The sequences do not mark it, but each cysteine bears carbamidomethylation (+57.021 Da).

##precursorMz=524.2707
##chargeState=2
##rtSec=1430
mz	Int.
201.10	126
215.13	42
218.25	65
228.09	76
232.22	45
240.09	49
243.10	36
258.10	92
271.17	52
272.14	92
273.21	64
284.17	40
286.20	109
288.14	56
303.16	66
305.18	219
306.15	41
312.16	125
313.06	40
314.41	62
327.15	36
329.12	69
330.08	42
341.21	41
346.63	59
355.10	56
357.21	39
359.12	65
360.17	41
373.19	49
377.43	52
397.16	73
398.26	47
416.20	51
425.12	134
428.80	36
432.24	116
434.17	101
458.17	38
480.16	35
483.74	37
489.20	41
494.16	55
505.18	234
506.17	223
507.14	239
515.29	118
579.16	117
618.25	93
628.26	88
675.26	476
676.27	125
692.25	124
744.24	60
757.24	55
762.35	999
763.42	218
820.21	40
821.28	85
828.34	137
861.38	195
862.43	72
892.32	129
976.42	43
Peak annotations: y3 305.18 | y4 434.17 | y5 505.18 | y6 618.25 | y7 675.26 | y8 762.35 | y9 861.38 | y10 976.42 | b3 286.20 | b4 373.19 | y2-NH3 201.10 | y3-NH3 288.14 | y4-H2O 416.20 | y8-H2O 744.24 | b4-H2O 355.10 | a3 258.10 | prec-H2O++ 515.29 | y7 M+1 676.27 | y8 M+1 763.42 | y9 M+1 862.43
Ranked matches:
  ADVSGLAESAK, 99%
Calculated mass: 1046.5244 Da
Precursor error: +2.3 ppm
Intensity explained: 52%
Bonds covered: 8 of 10
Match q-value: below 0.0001
Source protein: Uncharacterized HTH-type transcriptional regulator YfiR (yfiR, O31560)
Species: Bacillus subtilis
Neutral mass: 1046.527 Da

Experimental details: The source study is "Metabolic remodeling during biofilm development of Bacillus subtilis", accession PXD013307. Organism(s): Bacillus subtilis subsp. subtilis NCIB 3610 = ATCC 6051 = DSM 10. The digestion used trypsin. The fragmentation method was HCD. Fragment tolerance: 0.5 m/z.